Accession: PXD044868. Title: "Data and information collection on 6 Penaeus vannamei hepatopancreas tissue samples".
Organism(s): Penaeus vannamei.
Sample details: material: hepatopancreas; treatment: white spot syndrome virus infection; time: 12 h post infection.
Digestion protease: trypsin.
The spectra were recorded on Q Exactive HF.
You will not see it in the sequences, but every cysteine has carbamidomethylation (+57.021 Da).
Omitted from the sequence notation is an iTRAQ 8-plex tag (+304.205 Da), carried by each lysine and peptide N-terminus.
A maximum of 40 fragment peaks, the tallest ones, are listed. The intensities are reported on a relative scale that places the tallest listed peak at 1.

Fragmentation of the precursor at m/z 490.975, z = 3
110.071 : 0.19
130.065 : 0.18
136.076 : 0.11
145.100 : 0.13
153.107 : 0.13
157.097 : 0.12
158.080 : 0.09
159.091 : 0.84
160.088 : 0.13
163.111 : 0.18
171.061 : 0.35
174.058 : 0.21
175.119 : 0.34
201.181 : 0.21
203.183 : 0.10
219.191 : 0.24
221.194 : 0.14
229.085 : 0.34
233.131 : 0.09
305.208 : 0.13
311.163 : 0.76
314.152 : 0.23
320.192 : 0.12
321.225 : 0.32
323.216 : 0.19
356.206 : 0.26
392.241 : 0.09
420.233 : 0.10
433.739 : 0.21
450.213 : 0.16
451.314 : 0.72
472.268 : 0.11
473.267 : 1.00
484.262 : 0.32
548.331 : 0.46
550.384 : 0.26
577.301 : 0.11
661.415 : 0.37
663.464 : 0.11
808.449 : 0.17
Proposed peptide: SVGIM[Oxidation]LVK (high, 99%)
Elemental formula: C52[13C]14H119N15[15N]2O17S
Calculated monoisotopic mass: 1469.9101 Da
Bond coverage: 6 of 7
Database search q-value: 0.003
Protein's organism: Penaeus vannamei
Measured neutral mass: 1469.903 Da
Order taken from the database: V2-G3
Assignments:
ion	m/z
y1	451.314
b3	548.331
b4	661.415
y2	550.384
b5	808.449
cleaved tag	305.208
y3	663.464
b1	392.241